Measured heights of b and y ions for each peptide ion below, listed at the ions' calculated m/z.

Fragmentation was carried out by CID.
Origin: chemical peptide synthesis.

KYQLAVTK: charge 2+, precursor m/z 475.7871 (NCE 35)
147.113 40 y1
248.160 140 y2
292.166 70 b2
347.229 60 y3
402.734 50 b7²⁺
411.740 30 y7²⁺
418.266 80 y4
420.224 20 b3
531.350 120 y5
533.308 30 b4
604.345 50 b5
659.409 380 y6
703.414 200 b6
804.461 160 b7
822.472 999 y7

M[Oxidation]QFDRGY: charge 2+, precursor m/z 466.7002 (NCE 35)
182.081 45 y1
239.103 45 y2
276.101 303 b2
347.652 67 b5²⁺
376.163 90 b6²⁺
393.182 22 y6²⁺
395.204 112 y3
423.170 202 b3
510.231 404 y4
538.197 45 b4
657.299 999 y5
694.298 34 b5
751.319 56 b6
785.358 45 y6

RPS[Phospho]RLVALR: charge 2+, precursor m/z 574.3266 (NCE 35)
175.119 170 y1
229.658 70 y4²⁺
254.161 559 b2
286.200 10 y5²⁺
288.203 20 y2
289.134 20 b4²⁺
345.676 50 b5²⁺
359.240 120 y3
364.250 60 y6²⁺
395.210 30 b6²⁺
421.160 20 b3
430.729 70 b7²⁺
447.750 999 y7²⁺
458.309 150 y4
487.271 230 b8²⁺
496.276 979 y8²⁺
690.345 70 b5
727.494 140 y6
789.413 90 b6
860.450 70 b7
894.492 200 y7
973.534 360 b8
991.545 110 y8

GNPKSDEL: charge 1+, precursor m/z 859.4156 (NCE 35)
397.219 30 b4
484.251 60 b5
591.298 10 y5
599.278 140 b6
688.351 999 y6
728.321 220 b7
802.394 30 y7

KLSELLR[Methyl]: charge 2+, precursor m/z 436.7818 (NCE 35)
189.135 70 y1
242.186 80 b2
302.219 40 y2
329.218 10 b3
372.734 10 y6²⁺
415.303 110 y3
458.261 10 b4
544.345 70 y4
571.345 10 b5
631.377 999 y5
684.429 50 b6
744.461 839 y6

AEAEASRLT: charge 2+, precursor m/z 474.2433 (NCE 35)
201.087 787 b2
233.150 106 y2
272.124 270 b3
274.164 24 y5²⁺
338.685 24 y6²⁺
358.172 200 b7²⁺
374.203 317 y7²⁺
389.251 165 y3
401.167 599 b4
414.714 529 b8²⁺
438.725 165 y8²⁺
547.320 717 y5
559.236 71 b6
676.362 282 y6
715.337 400 b7
747.400 999 y7
828.421 458 b8

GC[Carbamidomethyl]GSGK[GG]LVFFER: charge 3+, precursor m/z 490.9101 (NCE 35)
175.119 10 y1
218.059 70 b2
275.081 20 b3
299.653 230 y4²⁺
304.162 70 y2
331.140 20 b6²⁺
349.187 140 y5²⁺
362.113 30 b4
387.682 140 b7²⁺
405.729 70 y6²⁺
419.134 120 b5
437.216 629 b8²⁺
451.230 330 y3
510.750 140 b9²⁺
526.798 20 y7²⁺
555.309 50 y8²⁺
584.284 30 b10²⁺
598.298 999 y4
598.825 370 y9²⁺
627.336 390 y10²⁺
648.806 10 b11²⁺
661.272 50 b6
697.367 170 y5
774.356 100 b7
810.451 20 y6
873.425 80 b8

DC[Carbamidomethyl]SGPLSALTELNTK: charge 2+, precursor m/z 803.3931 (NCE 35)
248.160 60 y2
276.065 110 b2
362.203 230 y3
363.097 70 b3
420.118 60 b4
475.287 430 y4
488.769 10 y9²⁺
517.171 20 b5
545.311 10 y10²⁺
593.838 50 y11²⁺
604.330 400 y5
630.255 370 b6
665.864 210 y13²⁺
705.378 769 y6
717.287 380 b7
745.880 180 y14²⁺
788.324 290 b8
818.462 609 y7
889.499 839 y8
901.408 360 b9
976.531 999 y9
1002.456 210 b10
1089.615 50 y10
1131.499 240 b11
1186.668 619 y11
1243.689 370 y12
1244.583 490 b12
1330.721 539 y13
1358.626 150 b13
1459.673 80 b14

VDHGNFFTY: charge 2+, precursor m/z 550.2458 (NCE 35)
182.081 450 y1
283.129 529 y2
352.162 20 b3
409.183 20 b4
430.197 120 y3
443.198 20 y7²⁺
459.709 320 b8²⁺
500.712 10 y8²⁺
523.226 70 b5
577.266 20 y4
670.294 210 b6
748.330 10 y6
817.363 769 b7
885.389 20 y7
918.410 999 b8

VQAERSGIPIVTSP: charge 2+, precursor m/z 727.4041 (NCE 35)
304.150 30 y3
403.219 40 y4
526.298 10 b10²⁺
575.833 100 b11²⁺
584.315 20 b5
613.356 869 y6
613.841 170 y12²⁺
626.356 150 b12²⁺
669.872 749 b13²⁺
671.347 40 b6
677.870 10 y13²⁺
841.453 999 b8
870.493 10 y9
1051.589 170 b10
1150.658 240 b11
1226.674 40 y12
1251.706 110 b12
1338.738 40 b13

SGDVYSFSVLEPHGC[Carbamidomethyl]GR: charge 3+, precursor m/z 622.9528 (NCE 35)
260.088 110 b3
293.629 40 y5²⁺
342.156 30 y6²⁺
359.156 90 b4
406.677 150 y7²⁺
449.193 20 y4
463.219 50 y8²⁺
512.753 50 y9²⁺
522.219 100 b5
556.269 80 y10²⁺
609.251 30 b6
629.803 20 y11²⁺
673.320 460 y12²⁺
683.304 50 y6
738.344 20 b14²⁺
754.851 999 y13²⁺
756.320 230 b7
804.385 140 y14²⁺
812.347 20 y7
861.899 70 y15²⁺
925.431 10 y8
1055.504 70 b10

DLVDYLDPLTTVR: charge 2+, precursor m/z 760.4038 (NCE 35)
229.118 60 b2
328.187 170 b3
343.713 30 y6²⁺
375.235 110 y3
443.214 100 b4
457.769 30 y8²⁺
476.283 200 y4
539.301 50 y9²⁺
589.367 50 y5
596.814 20 y10²⁺
606.277 430 b5
646.348 310 y11²⁺
686.420 769 y6
702.890 80 y12²⁺
719.361 879 b6
801.446 999 y7
834.388 420 b7
914.531 639 y8
931.441 50 b8
1044.525 120 b9
1077.594 210 y9
1145.573 140 b10
1192.621 509 y10
1246.620 40 b11
1291.689 60 y11
1345.689 110 b12

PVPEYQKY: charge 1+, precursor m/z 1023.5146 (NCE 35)
423.224 10 b4
438.235 10 y3
586.287 50 b5
601.298 80 y4
714.346 150 b6
827.393 999 y6
842.441 200 b7
926.462 20 y7

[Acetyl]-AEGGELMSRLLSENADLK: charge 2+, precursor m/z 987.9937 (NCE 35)
300.119 30 b3
357.140 70 b4
375.224 100 y3
446.261 659 y4
486.183 160 b5
487.224 20 b9²⁺
543.766 60 b10²⁺
560.304 30 y5
599.267 130 b6
600.308 40 b11²⁺
623.344 10 y11²⁺
689.346 40 y6
708.345 10 b13²⁺
730.308 50 b7
776.378 40 y7
800.885 30 b15²⁺
809.927 20 y14²⁺
817.340 30 b8
838.438 30 y15²⁺
858.399 80 b16²⁺
866.949 40 y16²⁺
889.463 10 y8
914.941 70 b17²⁺
931.470 130 y17²⁺
973.441 210 b9
1002.547 20 y9
1086.525 240 b10
1158.648 10 y10
1199.609 999 b11
1245.680 30 y11
1286.641 270 b12
1415.683 729 b13
1489.804 10 y13
1529.726 20 b14
1600.764 30 b15
1618.847 20 y14
1715.791 190 b16
1828.875 20 b17